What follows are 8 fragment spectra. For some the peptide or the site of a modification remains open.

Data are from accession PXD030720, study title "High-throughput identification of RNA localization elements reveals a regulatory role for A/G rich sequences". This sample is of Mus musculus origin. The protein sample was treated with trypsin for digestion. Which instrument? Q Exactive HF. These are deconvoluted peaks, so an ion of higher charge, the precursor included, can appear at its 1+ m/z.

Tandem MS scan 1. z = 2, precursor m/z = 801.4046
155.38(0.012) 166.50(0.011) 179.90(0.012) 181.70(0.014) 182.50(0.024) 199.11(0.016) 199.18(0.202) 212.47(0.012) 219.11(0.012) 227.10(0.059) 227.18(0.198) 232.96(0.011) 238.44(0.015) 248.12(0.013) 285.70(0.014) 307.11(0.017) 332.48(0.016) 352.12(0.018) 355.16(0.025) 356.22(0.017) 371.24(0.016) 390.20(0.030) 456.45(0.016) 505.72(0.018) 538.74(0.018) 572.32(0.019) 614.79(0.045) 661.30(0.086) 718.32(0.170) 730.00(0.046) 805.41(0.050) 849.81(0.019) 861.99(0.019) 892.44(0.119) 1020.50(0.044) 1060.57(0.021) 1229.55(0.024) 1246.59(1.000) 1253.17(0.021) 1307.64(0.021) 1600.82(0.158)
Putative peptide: LLELMNKHDTEMK
ID confidence: 60%
Measured neutral mass: 1600.795 Da
Peak identities: 199.18 = a2, 227.18 = b2, 356.22 = b3, 614.79 = y10-18(2+), 1229.55 = y10-17, 1246.59 = y10, 1307.64 = b11-17

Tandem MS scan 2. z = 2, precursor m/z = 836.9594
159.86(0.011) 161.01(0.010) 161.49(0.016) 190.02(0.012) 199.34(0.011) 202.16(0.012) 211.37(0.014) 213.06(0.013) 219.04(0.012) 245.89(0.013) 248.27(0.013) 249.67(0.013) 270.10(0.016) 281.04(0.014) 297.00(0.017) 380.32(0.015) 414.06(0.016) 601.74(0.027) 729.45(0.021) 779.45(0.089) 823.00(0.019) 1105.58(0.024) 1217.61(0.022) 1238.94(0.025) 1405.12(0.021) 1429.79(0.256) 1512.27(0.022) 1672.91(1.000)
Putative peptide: DKPVKTESKPSVTEK
ID confidence: 60%
Measured neutral mass: 1671.904 Da
Peak identities: 779.45 = y14(2+), 1105.58 = y10, 1429.79 = y13, 1672.91 = p

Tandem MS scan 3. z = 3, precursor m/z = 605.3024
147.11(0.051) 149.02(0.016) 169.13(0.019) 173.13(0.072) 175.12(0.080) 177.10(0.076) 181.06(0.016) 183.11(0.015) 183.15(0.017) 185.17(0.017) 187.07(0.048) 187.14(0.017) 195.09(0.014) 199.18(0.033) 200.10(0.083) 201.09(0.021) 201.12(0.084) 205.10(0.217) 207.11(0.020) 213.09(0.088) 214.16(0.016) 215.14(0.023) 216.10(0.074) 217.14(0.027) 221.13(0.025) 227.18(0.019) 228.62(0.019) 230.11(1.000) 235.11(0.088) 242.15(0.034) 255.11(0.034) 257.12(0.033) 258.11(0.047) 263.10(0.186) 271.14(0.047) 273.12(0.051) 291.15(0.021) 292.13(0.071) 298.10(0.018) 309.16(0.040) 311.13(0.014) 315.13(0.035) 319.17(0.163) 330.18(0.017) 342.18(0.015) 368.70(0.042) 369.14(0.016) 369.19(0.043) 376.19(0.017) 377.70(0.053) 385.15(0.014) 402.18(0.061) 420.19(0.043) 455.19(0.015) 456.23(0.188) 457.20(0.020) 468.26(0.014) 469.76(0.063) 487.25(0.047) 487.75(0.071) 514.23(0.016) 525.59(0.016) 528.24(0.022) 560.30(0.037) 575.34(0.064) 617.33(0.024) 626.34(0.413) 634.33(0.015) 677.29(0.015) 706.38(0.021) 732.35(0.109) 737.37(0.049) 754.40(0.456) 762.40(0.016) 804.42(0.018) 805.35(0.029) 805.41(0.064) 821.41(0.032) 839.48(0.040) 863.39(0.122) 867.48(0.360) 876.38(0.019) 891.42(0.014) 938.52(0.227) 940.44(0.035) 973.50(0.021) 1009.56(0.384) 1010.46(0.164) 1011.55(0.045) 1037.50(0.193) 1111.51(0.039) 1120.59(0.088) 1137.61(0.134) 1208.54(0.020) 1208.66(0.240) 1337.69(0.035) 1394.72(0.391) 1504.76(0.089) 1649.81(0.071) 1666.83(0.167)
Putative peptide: FGSQGEAQAAIQGLHGSR
ID confidence: 99%
Monoisotopic mass: 1812.8867 Da
Intensity explained: 60%
Backbone bonds with an ion: 15 of 17
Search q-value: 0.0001
Taxon: Mus musculus
Measured neutral mass: 1812.885 Da
Peak identities: 175.12 = y1, 177.10 = a2, 187.07 = GE internal, 195.09 = HG internal, 200.10 = AQ internal, 201.09 = EA internal, 205.10 = b2, 214.16 = IQ-28 internal, 216.10 = SQ internal, 228.62 = y4(2+), 242.15 = IQ internal, 255.11 = GSQ-18 internal, 258.11 = GEA internal, 271.14 = AQA internal, 273.12 = GSQ internal, 292.13 = b3, 315.13 = QGE internal, 319.17 = y3, 342.18 = AQAA internal, 368.70 = y7-18(2+), 369.19 = y7-17(2+), 377.70 = y7(2+), 402.18 = b4-18, 420.19 = b4, 456.23 = y4, 469.76 = y9(2+), 560.30 = y11-18(2+), 626.34 = y6, 677.29 = b7, 737.37 = y7-17, 754.40 = y7, 805.35 = b8, 805.41 = y16(2+), 867.48 = y8, 876.38 = b9, 938.52 = y9, 1009.56 = y10, 1120.59 = y11-17, 1137.61 = y11, 1208.66 = y12, 1337.69 = y13, 1394.72 = y14, 1504.76 = y15-18, 1649.81 = y17-17, 1666.83 = y17

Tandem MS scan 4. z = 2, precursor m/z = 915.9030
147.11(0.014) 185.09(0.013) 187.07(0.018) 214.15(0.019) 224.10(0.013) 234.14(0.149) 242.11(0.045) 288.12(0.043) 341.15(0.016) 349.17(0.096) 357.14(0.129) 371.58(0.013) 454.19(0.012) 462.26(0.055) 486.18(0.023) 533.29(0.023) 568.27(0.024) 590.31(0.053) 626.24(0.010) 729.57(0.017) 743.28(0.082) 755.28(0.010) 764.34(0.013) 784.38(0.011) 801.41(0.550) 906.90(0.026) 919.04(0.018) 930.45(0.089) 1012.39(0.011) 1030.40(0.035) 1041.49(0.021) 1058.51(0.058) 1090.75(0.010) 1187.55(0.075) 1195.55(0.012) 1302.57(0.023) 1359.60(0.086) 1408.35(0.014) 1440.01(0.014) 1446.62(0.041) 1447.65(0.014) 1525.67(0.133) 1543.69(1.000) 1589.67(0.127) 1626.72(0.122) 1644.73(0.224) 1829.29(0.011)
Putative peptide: ADTPSGDEQEPNGALDSK
ID confidence: 99%
Monoisotopic mass: 1829.7915 Da
Intensity explained: 90%
Backbone bonds with an ion: 15 of 17
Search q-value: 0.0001
Taxon: Mus musculus
Measured neutral mass: 1829.791 Da
Peak identities: 147.11 = y1, 185.09 = PS internal, 187.07 = b2, 224.10 = PSG-18 internal, 234.14 = y2, 242.11 = PSG internal, 288.12 = b3, 341.15 = EPN internal, 349.17 = y3, 357.14 = PSGD internal, 454.19 = b5-18, 462.26 = y4, 486.18 = PSGDE internal, 533.29 = y5, 568.27 = PNGALD internal, 590.31 = y6, 626.24 = b7-18, 755.28 = b8-18, 784.38 = y8-17, 801.41 = y8, 906.90 = p-18(2+), 930.45 = y9, 1012.39 = b10-18, 1030.40 = b10, 1041.49 = y10-17, 1058.51 = y10, 1187.55 = y11, 1302.57 = y12, 1359.60 = y13, 1446.62 = y14, 1525.67 = y15-18, 1543.69 = y15, 1626.72 = y16-18, 1644.73 = y16

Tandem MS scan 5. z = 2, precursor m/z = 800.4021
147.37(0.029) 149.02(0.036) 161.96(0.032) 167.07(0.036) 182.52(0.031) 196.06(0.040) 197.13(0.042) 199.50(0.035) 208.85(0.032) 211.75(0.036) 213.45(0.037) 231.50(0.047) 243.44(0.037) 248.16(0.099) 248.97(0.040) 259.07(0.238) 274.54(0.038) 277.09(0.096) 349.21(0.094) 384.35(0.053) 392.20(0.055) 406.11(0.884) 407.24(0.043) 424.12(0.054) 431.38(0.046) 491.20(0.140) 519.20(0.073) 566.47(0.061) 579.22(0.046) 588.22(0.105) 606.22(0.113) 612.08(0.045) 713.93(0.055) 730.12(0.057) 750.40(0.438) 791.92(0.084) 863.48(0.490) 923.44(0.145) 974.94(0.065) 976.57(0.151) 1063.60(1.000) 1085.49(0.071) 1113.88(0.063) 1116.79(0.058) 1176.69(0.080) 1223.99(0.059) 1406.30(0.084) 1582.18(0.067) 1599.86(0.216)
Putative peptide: EM[Oxidation]M[Oxidation]LSIINSSITTK
ID confidence: 99%
Monoisotopic mass: 1598.7895 Da
Intensity explained: 64%
Backbone bonds with an ion: 8 of 13
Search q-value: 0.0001
Taxon: Mus musculus
Measured neutral mass: 1598.790 Da
Peak identities: 248.16 = y2, 259.07 = b2-18, 277.09 = b2, 349.21 = y3, 406.11 = b3-18, 424.12 = b3, 519.20 = b4-18, 606.22 = b5-18, 750.40 = y7, 863.48 = y8, 976.57 = y9, 1063.60 = y10, 1176.69 = y11

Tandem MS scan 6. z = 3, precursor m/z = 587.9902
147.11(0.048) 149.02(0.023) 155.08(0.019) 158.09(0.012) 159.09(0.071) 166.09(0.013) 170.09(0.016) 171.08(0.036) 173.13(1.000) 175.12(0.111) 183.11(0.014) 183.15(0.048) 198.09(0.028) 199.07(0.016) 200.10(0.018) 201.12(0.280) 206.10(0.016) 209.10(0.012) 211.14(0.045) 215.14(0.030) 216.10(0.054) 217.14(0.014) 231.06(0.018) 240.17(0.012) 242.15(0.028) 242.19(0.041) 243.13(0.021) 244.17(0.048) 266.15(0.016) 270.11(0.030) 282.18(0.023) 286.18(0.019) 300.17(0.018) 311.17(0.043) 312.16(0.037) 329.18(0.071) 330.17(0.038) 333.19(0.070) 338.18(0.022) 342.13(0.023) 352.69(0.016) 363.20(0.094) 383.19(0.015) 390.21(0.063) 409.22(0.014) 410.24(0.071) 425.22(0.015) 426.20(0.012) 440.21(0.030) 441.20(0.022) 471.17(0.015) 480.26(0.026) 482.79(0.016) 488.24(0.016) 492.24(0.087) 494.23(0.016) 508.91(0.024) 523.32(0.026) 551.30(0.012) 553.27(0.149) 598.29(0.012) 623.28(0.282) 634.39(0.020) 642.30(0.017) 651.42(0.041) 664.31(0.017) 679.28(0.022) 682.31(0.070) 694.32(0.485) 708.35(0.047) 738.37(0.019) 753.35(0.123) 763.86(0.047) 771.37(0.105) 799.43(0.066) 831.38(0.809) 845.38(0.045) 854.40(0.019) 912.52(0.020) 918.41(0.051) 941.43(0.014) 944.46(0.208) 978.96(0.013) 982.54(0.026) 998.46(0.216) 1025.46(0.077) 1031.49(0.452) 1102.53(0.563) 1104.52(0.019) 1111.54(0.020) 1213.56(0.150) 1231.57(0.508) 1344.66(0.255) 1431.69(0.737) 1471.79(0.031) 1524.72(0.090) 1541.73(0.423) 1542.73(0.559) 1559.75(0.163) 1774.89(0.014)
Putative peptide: LKPLAQIGSTSDAFWK
ID confidence: 90%
Monoisotopic mass: 1760.9461 Da
Intensity explained: 7%
Backbone bonds with an ion: 10 of 15
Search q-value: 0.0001
Taxon: Mus musculus
Measured neutral mass: 1760.949 Da
Peak identities: 147.11 = y1, 159.09 = imm W, 242.19 = b2, 333.19 = y2, 480.26 = y3, 551.30 = y4, 634.39 = b6-17, 651.42 = b6, 753.35 = y6, 854.40 = y7, 941.43 = y8, 998.46 = y9, 1111.54 = y10

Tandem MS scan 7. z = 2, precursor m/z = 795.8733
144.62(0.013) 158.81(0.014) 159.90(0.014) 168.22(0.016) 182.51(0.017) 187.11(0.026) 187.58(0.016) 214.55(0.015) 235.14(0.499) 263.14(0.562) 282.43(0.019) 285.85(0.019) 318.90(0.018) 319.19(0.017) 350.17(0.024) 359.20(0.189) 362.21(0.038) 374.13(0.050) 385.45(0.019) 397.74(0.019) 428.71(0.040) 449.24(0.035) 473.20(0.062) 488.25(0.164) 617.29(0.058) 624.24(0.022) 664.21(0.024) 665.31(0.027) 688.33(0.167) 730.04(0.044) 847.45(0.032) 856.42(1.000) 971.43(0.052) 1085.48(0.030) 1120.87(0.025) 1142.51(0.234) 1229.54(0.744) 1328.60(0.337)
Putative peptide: NKANGYTTEYSASGK
ID confidence: 60%
Measured neutral mass: 1589.732 Da
Peak identities: 187.11 = y2-17, 362.21 = y4, 449.24 = y5, 1142.51 = b10, 1229.54 = b11

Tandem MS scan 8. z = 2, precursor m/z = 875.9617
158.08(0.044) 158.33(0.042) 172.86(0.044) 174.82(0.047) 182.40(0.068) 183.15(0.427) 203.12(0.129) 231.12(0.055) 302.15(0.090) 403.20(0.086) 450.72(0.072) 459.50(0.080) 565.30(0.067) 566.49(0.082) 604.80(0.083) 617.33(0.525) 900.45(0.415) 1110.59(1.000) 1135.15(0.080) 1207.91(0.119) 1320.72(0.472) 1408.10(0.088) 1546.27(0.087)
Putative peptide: VMAEPIPLPADPMELK
ID confidence: 90%
Monoisotopic mass: 1749.9045 Da
Intensity explained: 66%
Backbone bonds with an ion: 6 of 15
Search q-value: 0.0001
Taxon: Mus musculus
Measured neutral mass: 1749.909 Da
Peak identities: 203.12 = a2, 231.12 = b2, 302.15 = b3, 450.72 = y8(2+), 617.33 = y5, 900.45 = y8, 1110.59 = y10, 1320.72 = y12